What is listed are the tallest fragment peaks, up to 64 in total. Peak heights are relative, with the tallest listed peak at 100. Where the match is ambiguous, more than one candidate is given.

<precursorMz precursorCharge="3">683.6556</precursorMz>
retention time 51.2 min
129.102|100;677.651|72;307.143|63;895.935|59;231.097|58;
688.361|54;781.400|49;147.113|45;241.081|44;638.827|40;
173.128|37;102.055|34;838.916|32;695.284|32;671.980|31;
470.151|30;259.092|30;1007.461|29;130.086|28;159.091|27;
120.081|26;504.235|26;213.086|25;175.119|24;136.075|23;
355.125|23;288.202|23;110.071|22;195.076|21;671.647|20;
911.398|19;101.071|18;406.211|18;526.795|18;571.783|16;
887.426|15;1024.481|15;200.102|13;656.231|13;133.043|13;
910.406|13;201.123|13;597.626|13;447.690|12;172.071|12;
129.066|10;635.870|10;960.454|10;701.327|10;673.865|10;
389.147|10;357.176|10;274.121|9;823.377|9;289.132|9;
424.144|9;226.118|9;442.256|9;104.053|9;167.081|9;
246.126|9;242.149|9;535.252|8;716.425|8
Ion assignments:
147.113,y1
307.143,y2
406.211,y3
535.252,y4
695.284,y5
823.377,y6
910.406,y7
1007.461,y8
504.235,y8++
638.827,y10++
688.361,y11++
781.400,y12++
838.916,y13++
895.935,y14++
597.626,y14+++
960.454,y15++
259.092,b2
129.102,y1-H2O
130.086,y1-NH3
289.132,y2-H2O
887.426,y14-NH3++
241.081,b2-H2O
355.125,b3-H2O
470.151,b4-H2O
656.231,b5-H2O
911.398,b7-H2O
1024.481,b8-H2O
102.055,a1
231.097,a2
677.651,parent-H2O+++
389.147,internal C[Carbamidomethyl]EV
442.256,internal WVR
701.327,internal PSKC[Carbamidomethyl]EV
133.043,imm(C(cam))
159.091,imm(W)
Candidate peptides: {"EENDWVRLPSKC[Carbamidomethyl]EVC[Carbamidomethyl]K": 0.99}
PTMs: carbamidomethylation on C12 and carbamidomethylation on C15
Chemical formula: C86H137N25O29S2
Calculated monoisotopic mass: 2047.9455 Da
Precursor error: -0.3 ppm
Intensity explained: 69%
Bond coverage: 14 of 15
Source protein: Protein canopy homolog 3 (CNPY3, Q9BT09)
Stretches of unproven order: R7-L8

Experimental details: The sample was taken from Homo sapiens. The sample: method: strong cation exchange fractionation; extract: strong cation exchange peptide fraction; fraction: SCX fraction 5. Spectra were acquired by HCD fragmentation.